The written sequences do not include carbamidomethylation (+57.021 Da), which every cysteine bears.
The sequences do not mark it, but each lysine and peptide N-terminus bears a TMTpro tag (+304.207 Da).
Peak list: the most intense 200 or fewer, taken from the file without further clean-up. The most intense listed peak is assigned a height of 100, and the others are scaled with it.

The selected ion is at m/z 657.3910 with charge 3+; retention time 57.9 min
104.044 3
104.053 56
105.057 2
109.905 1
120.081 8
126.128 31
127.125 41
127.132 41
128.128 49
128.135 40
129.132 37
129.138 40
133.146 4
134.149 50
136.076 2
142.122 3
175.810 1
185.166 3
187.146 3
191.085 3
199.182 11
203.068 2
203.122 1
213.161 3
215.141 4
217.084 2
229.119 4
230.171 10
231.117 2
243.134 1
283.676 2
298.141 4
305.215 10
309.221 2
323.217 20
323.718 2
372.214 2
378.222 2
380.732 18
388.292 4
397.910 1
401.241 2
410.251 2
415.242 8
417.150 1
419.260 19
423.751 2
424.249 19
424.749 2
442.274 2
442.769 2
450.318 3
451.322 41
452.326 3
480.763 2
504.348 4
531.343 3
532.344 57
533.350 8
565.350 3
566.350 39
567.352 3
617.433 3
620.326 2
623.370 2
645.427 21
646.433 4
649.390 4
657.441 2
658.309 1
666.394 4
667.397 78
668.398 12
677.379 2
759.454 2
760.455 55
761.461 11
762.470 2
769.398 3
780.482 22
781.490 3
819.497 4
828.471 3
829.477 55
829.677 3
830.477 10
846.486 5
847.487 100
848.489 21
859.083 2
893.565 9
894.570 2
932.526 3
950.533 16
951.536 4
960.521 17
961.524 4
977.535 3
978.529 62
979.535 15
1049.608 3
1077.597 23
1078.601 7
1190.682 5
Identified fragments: 451.322 is y1, 566.350 is y2, 283.676 is y2++, 667.397 is y3, 780.482 is y4, 893.565 is y5, 419.260 is b1, 532.344 is b2, 645.427 is b3, 760.455 is b4, 847.487 is b5, 978.529 is b6, 1077.597 is b7, 1190.682 is b8, 649.390 is y3-H2O, 762.470 is y4-H2O, 829.477 is b5-H2O, 960.521 is b6-H2O, 504.348 is a2, 617.433 is a3, 819.497 is a5, 950.533 is a6, 1049.608 is a7, 185.166 is int(VL-CO), 187.146 is int(IT-CO), 203.068 is int(DS), 203.122 is int(MV-CO), 213.161 is int(VL), 215.141 is int(IT), 217.084 is int(TD), 229.119 is int(LD), 231.117 is int(MV), 104.053 is imm(M), 305.215 is cleaved tag, 126.128 is tag reporter, 127.125 is tag reporter, 127.132 is tag reporter, 128.128 is tag reporter, 128.135 is tag reporter, 129.132 is tag reporter, 129.138 is tag reporter, 133.146 is tag reporter, 134.149 is tag reporter, 105.057 is imm(M) 13C, 452.326 is y1 13C, 533.350 is b2 13C, 567.352 is y2 13C, 646.433 is b3 13C, 668.398 is y3 13C, 761.461 is b4 13C, 781.490 is y4 13C, 830.477 is b5-H2O 13C, 848.489 is b5 13C, 894.570 is y5 13C, 951.536 is a6 13C, 961.524 is b6-H2O 13C, 979.535 is b6 13C, 1078.601 is b7 13C
Best match: NLLDSMVLITDK
Confidence in the match: very strong
Mods: only the fixed ones | Formula: C75[13C]14H154N16[15N]4O26S | Mass error: +4.9 ppm | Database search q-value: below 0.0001 | Source protein: Glypican-1 (Gpc1, Q9QZF2) | Position in protein: 291-302 | Order not shown by the fragments: none

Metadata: The sample is from Mus musculus. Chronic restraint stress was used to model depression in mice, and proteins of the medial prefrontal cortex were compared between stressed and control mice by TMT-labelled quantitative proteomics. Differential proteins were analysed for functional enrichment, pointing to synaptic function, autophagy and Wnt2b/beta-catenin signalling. Conditions of this sample: material: medial prefrontal cortex. enzyme=trypsin. The spectra were recorded on Orbitrap Fusion Lumos.